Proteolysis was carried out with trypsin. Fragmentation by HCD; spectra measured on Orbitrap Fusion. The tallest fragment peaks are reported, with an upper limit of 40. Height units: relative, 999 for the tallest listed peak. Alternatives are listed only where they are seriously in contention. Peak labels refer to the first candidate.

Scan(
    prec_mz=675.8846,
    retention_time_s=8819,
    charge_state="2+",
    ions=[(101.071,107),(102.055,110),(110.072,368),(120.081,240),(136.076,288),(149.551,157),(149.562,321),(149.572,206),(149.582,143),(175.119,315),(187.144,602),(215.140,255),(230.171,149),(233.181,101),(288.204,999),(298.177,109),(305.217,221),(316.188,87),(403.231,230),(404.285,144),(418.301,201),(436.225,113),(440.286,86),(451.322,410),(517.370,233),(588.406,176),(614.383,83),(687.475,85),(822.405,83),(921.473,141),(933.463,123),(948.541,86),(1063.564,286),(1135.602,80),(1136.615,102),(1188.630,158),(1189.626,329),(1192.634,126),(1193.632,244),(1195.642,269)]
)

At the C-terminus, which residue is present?
The residue is arginine (R).

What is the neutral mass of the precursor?
The m/z less the proton mass (1.00728), all multiplied by 2, is 1349.755 Da.

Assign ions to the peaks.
[(101.07, "imm Q"), (175.12, "y_1"), (288.20, "y_2"), (305.22, "whole tag"), (403.23, "y_3"), (418.30, "b_1"), (933.46, "y_8"), (948.54, "b_6"), (1063.56, "b_7")]

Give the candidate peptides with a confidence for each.
1. [TMTpro]-LQSLSDDLR (prob. 98%)

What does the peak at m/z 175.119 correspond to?
You are looking at y_1 at m/z 175.119, which corresponds to the last residue (R), charge 1+.

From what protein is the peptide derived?
Leucine-rich repeat-containing protein 40 (Lrrc40, Q9CRC8), residues 94 to 102.

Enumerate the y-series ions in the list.
y1, y2, y3 and y8.